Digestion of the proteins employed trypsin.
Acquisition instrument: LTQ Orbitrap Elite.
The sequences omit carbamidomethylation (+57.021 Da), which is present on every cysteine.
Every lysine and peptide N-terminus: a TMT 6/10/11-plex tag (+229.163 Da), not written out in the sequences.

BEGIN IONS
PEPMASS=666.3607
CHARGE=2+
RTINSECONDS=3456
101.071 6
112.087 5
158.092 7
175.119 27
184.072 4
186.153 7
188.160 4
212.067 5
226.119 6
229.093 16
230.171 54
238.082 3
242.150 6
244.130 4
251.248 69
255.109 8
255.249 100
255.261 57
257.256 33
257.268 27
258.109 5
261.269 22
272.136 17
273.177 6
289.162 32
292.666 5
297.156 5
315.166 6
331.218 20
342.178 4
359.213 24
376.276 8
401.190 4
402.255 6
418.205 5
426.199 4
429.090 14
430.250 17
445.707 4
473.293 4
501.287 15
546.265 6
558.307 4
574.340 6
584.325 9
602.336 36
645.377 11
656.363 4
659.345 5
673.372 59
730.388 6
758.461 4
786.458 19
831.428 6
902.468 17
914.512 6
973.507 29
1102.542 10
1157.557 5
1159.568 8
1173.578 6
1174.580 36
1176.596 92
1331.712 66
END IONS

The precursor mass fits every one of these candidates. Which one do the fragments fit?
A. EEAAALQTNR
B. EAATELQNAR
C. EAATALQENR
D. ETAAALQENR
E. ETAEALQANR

C.

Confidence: 99%
Ion assignments: parent (1331.712), b5 (673.372), tag ion (230.171), b4 (602.336), y2 (289.162), y9 (973.507), y1 (175.119), b1 (359.213), a1 (331.218), b6 (786.458), y8 (902.468), b2 (430.250), y2-NH3 (272.136), b3 (501.287), a5 (645.377), b4-H2O (584.325), y1-NH3 (158.092), int AATA (315.166), b7 (914.512), a2 (402.255), int AAT-H2O (226.119), y7 (831.428), a4 (574.340), y6 (730.388), y4 (546.265), imm Q (101.071), imm R-NH3 (112.087), y3 (418.205), y5 (659.345), a6 (758.461), a3 (473.293), int AAT (244.130)